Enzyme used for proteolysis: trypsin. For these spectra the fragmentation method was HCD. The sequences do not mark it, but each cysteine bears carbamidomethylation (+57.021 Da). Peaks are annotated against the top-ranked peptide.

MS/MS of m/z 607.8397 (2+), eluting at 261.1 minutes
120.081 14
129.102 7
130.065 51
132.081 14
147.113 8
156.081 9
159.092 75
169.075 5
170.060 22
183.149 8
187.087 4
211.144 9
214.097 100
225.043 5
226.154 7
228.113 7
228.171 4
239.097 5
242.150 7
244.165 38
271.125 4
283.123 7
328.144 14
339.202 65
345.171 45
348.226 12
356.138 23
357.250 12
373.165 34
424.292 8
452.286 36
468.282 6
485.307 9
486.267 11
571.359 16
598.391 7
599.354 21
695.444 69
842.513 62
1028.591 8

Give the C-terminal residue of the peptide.
K (lysine).

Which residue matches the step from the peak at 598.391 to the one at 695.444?
Between the peaks lies a gap of 97.053, matching proline (P), for which the residue mass is 97.053.

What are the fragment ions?
y1 147.113, y2 244.165, y3 357.250, y4 485.307, y5 598.391, y6 695.444, y6++ 348.226, y7 842.513, y8 1028.591, b2 373.165, y1-H2O 129.102, y2-H2O 226.154, y4-NH3 468.282, a2 345.171, int PL-CO 183.149, int PL 211.144, int LQ 242.150, int PLQ 339.202, int PLQL 452.286, int FPLQ 486.267, imm. F 120.081, imm. W 159.092

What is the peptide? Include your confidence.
{"WWFPLQLPK": "99%"}

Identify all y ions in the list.
y1, y2, y3, y4, y5, y6, y7 and y8.

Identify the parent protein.
Beta-galactosidase-1-like protein (GLB1L, Q6UWU2), residues 520 to 528.